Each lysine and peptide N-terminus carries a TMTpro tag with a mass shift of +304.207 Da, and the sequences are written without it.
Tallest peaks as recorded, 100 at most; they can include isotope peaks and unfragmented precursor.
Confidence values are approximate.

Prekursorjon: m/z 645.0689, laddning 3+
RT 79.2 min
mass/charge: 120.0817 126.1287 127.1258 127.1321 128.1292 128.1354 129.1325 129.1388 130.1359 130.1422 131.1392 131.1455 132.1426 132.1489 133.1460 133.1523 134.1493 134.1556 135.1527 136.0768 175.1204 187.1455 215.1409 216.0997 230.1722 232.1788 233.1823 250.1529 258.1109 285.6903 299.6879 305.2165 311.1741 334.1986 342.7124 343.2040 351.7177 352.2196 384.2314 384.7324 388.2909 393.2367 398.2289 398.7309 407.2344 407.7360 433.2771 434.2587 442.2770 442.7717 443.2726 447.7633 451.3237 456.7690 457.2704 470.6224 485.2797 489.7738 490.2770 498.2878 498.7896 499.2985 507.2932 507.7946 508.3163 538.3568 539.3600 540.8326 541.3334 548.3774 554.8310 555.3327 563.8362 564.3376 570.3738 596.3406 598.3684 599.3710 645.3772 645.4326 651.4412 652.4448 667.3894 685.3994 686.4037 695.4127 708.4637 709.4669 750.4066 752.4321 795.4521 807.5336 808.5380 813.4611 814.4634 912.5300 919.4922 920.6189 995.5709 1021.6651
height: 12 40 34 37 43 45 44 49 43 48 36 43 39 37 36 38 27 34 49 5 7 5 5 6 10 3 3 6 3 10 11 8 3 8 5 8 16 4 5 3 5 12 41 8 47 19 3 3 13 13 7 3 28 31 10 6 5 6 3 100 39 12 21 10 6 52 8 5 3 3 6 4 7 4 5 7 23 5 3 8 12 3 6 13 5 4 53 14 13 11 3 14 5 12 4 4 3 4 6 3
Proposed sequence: HGVSQVTLVGISK
Confidence: 0.99
Modified residues: only the fixed ones
Precursor error: +10.1 ppm
Cleavages seen: 12 of 12
From protein: Putative RNA polymerase II subunit B1 CTD phosphatase Rpap2 (Rpap2, Q8VC34)
Precursor neutral mass: 1932.185 Da
Order not fixed by the main ion series: none
Peak assignments: 126.1287: reporter, 127.1258: reporter, 127.1321: reporter, 128.1292: reporter, 128.1354: reporter, 129.1325: reporter, 129.1388: reporter, 130.1359: reporter, 130.1422: reporter, 131.1392: reporter, 131.1455: reporter, 132.1426: reporter, 132.1489: reporter, 133.1460: reporter, 133.1523: reporter, 134.1493: reporter, 134.1556: reporter, 135.1527: reporter, 187.1455: TL-CO internal, 215.1409: TL internal, 216.0997: SQ internal, 250.1529: b2^2, 299.6879: b3^2, 305.2165: cleaved tag, 334.1986: b4-H2O^2, 343.2040: b4^2, 398.2289: b5-H2O^2, 398.7309: b5-H2O^2 M+1, 407.2344: b5^2, 407.7360: b5^2 M+1, 442.2770: b1, 447.7633: b6-H2O^2, 451.3237: y1, 456.7690: b6^2, 457.2704: b6^2 M+1, 498.2878: b7-H2O^2, 498.7896: b7-H2O^2 M+1, 499.2985: b2, 507.2932: b7^2, 507.7946: b7^2 M+1, 538.3568: y2, 539.3600: y2 M+1, 554.8310: b8-H2O^2, 555.3327: b8-H2O^2 M+1, 563.8362: b8^2, 564.3376: b8^2 M+1, 570.3738: a3, 598.3684: b3, 599.3710: b3 M+1, 651.4412: y3, 652.4448: y3 M+1, 667.3894: b4-H2O, 685.3994: b4, 686.4037: b4 M+1, 708.4637: y4, 709.4669: y4 M+1, 795.4521: b5-H2O, 807.5336: y5, 808.5380: y5 M+1, 813.4611: b5, 814.4634: b5 M+1, 912.5300: b6, 920.6189: y6, 995.5709: b7-H2O, 1021.6651: y7

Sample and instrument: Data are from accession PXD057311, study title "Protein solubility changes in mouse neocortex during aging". Species sampled: Mus musculus. Neocortex tissue fractions run on short gels, in-gel trypsin digestion, TMT 18-plex labelling, pooling, basic pH reverse phase fractionation, nano C18 LC-MS/MS (90 min gradient) in data-dependent HCD mode on an Orbitrap. Sample conditions: run type: fraction series; material: neocortex; fraction: basic pH fraction 20. Digestion was done with trypsin. How were the spectra acquired? On Orbitrap Exploris 480, using HCD.